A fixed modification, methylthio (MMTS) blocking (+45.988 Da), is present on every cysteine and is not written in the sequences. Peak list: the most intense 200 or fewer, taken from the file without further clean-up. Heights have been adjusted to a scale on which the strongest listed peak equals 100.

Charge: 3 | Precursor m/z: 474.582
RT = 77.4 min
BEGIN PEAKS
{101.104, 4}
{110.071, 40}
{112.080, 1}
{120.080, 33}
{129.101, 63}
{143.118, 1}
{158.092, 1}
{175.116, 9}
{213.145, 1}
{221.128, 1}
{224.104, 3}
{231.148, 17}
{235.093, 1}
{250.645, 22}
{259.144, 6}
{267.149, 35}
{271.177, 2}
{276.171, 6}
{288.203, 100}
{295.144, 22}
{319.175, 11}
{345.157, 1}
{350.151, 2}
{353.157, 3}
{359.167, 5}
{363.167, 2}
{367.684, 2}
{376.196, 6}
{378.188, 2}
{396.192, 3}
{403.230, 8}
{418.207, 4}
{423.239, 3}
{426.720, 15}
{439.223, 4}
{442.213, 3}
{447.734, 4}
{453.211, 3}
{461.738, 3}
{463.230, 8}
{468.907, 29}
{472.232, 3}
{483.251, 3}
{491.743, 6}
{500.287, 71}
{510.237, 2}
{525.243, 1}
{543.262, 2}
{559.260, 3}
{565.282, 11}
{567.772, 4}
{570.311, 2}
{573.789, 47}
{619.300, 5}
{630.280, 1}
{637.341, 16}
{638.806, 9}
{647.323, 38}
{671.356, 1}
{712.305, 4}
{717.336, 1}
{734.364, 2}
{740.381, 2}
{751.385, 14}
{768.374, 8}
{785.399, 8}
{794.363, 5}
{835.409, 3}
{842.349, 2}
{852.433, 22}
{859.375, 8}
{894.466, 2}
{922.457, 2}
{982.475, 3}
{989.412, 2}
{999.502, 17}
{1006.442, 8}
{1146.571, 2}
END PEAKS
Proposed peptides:
1. KFFFTNHPDLR, 0.99
Modified residues: none
Calculated mass: 1420.7252 Da
Explained intensity: 78%
Bonds covered: 9 of 10
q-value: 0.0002
From protein: GLOBIN domain-containing protein (HPBE_LOCUS208, A0A183F277)
Protein positions: 30-40
Organism: Heligmosomoides polygyrus
Observed mass: 1420.724 Da
Termini: one end was not made by the enzyme
Order not shown by the fragments: L10-R11
Explained peaks: Imm-H (110.07) | Imm-F (120.08) | y1-NH3 (158.09) | y4^2+ (250.65) | b2-NH3 (259.14) | internal FF-CO (267.15) | y2-NH3 (271.18) | b2 (276.17) | y2 (288.20) | internal FF (295.14) | y5^2+ (319.18) | internal FTN-H2O (345.16) | internal TNH (353.16) | internal FTN (363.17) | y6-NH3^2+ (367.68) | y6^2+ (376.20) | internal FFT (396.19) | y3 (403.23) | y7-NH3^2+ (418.21) | b3 (423.24) | y7^2+ (426.72) | internal FFF (442.21) | internal HPDL (463.23) | prec-NH3^3+ (468.91) | y8-NH3^2+ (491.74) | y4 (500.29) | internal FFTN (510.24) | internal FFFT (543.26) | b9-NH3^2+ (559.26) | b9^2+ (567.77) | b4 (570.31) | y9^2+ (573.79) | y5 (637.34) | y10-NH3^2+ (638.81) | y10^2+ (647.32) | b5 (671.36) | y6-NH3 (734.36) | y6 (751.39) | b6-NH3 (768.37) | b6 (785.40) | y7-NH3 (835.41) | y7 (852.43) | a7 (894.47) | b7 (922.46) | y8-NH3 (982.48) | y8 (999.50) | y9 (1146.57)

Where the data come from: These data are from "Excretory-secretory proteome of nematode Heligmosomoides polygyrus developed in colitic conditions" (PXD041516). Origin (species): Heligmosomoides polygyrus bakeri. The sample: material: excretory-secretory products; time: L4 stage (6 days post infection). Proteins were cut into peptides with trypsin. MS/MS acquired on LTQ Orbitrap Elite.